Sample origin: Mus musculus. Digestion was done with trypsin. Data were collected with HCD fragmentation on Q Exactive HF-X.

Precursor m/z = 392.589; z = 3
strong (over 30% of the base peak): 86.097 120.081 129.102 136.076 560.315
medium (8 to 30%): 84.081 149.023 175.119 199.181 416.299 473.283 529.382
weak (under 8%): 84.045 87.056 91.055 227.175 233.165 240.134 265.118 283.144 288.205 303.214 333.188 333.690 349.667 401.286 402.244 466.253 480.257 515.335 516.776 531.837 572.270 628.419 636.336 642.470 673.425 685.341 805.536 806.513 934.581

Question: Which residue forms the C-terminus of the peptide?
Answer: Lysine, K.

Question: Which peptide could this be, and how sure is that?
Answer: LKEYLLIRK - 99%

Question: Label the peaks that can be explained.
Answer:
303.214 → y(2)
416.299 → y(3)
529.382 → y(4)
642.470 → y(5)
805.536 → y(6)
934.581 → y(7)
531.837 → y(8)^2
515.335 → b(8)^2
129.102 → y(1)-H2O
84.045 → imm E-H2O
84.081 → imm K-NH3
86.097 → imm L/I
136.076 → imm Y